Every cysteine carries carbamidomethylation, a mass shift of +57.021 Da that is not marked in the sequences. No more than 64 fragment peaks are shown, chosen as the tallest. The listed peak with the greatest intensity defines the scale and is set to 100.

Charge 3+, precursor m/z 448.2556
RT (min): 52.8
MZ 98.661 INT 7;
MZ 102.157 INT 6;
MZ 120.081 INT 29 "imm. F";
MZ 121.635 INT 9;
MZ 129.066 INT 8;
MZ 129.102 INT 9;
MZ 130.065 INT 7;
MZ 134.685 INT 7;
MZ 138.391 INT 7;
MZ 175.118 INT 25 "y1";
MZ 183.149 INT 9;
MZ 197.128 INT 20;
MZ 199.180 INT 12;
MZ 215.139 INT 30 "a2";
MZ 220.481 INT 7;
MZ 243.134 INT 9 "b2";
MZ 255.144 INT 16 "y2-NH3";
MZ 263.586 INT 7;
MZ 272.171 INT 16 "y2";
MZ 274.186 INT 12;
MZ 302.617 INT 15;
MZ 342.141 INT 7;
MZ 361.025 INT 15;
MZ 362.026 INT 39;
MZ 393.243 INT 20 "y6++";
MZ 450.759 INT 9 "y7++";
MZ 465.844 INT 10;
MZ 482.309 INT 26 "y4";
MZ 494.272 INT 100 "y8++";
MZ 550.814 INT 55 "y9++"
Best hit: ELISDRFPLPR
Est. probability: 0.99
PTMs: none
Explained intensity: 61%
Bonds covered: 7 of 10
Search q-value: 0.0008
From protein: Protein transport protein SEC23 (ASPBRDRAFT_118387, A0A1L9UTT4)
Residues: 697-707
Measured neutral mass: 1341.745 Da
Order taken from the database: E1-L2, R6-F7, P8-L9

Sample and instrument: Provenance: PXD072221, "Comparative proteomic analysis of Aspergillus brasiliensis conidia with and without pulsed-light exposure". Derived from Aspergillus brasiliensis CBS 101740. Recorded for this sample: strain: CBS 101740; material: conidia; treatment: pulsed light; dose: 1.24 J/cm2. The protein sample was treated with trypsin for digestion. MS/MS acquired on Q Exactive HF.